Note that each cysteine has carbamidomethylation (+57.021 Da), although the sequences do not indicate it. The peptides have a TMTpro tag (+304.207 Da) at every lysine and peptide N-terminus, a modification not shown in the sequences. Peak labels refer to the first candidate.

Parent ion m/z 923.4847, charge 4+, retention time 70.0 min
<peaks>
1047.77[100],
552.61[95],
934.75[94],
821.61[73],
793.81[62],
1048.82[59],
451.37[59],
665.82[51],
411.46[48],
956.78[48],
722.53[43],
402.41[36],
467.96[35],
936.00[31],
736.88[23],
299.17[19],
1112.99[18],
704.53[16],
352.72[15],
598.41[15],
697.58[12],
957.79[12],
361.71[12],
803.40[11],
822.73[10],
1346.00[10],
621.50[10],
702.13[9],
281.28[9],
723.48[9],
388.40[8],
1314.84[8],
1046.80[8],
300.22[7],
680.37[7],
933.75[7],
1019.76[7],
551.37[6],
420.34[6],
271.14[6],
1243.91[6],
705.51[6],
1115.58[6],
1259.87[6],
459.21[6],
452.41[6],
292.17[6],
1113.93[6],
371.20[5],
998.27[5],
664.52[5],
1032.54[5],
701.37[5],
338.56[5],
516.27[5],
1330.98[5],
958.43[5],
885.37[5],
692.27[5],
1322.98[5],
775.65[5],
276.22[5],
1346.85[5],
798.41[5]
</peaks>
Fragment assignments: 451.37 (y1 +K); 552.61 (y2 +T); 665.82 (y3 +L); 736.88 (y4 +A); 793.81 (y5 +G); 956.78 (y6 +Y); 1112.99 (y8 +GV); 1243.91 (y9 +M); 1314.84 (y10 +A); 1322.98 (y23 2+); 420.34 (b1 +D); 621.50 (b3 +SN); 722.53 (b4 +T); 821.61 (b5 +V); 411.46 (b5 2+); 934.75 (b6 +L); 467.96 (b6 2+); 1047.77 (b7 +L); 1346.00 (b10 +PSN); 775.65 (y5-H2O); 704.53 (b4-H2O); 452.41 (y1 isotope); 723.48 (b4 isotope); 822.73 (b5 isotope); 957.79 (y6 isotope); 1048.82 (b7 isotope); 1113.93 (y8 isotope); 1346.85 (b10 isotope)
Putative peptide: DSNTVLLPSNPSDVTSM[Oxidation]VAQAMGVYGALTK - toss-up; alternatively DSNTVLLPSNPSDVTSMVAQAM[Oxidation]GVYGALTK - toss-up
Protein match: Stomatin-like protein 2, mitochondrial (Stoml2, Q99JB2); Taxon: Mus musculus

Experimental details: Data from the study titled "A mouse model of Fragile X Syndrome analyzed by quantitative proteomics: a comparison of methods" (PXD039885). The sample derives from Mus musculus. Peptides were generated by digestion with trypsin. Fragment spectra were generated by HCD and measured on Orbitrap Eclipse. Fragment masses are of low resolution, good to about 0.5 m/z.